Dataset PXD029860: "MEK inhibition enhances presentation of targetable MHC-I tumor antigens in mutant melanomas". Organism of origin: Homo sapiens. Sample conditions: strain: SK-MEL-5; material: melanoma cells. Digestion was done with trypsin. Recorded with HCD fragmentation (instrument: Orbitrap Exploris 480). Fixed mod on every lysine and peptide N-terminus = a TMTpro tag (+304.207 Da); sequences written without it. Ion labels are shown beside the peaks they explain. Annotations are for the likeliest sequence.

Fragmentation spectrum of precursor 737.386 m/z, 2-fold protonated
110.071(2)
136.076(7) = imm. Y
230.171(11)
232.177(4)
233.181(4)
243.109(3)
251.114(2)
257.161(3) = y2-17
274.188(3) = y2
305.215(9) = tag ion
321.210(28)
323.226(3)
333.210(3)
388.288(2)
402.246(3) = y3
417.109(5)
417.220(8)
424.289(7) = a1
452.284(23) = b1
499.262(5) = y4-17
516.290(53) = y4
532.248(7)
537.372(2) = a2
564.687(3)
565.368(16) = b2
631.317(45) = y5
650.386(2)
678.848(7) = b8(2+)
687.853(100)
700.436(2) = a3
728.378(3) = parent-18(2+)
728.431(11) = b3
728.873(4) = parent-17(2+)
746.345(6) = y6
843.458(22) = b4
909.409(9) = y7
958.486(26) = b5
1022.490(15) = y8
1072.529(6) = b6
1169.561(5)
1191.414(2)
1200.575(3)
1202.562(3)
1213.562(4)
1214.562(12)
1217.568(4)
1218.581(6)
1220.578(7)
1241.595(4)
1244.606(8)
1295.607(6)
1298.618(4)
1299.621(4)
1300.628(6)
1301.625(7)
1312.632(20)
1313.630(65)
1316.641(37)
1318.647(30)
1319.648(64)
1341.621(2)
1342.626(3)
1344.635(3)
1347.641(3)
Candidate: FLYDDNQRV 99%
Theoretical neutral mass: 1472.7584 Da; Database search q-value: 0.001; Order not fixed by the main ion series: none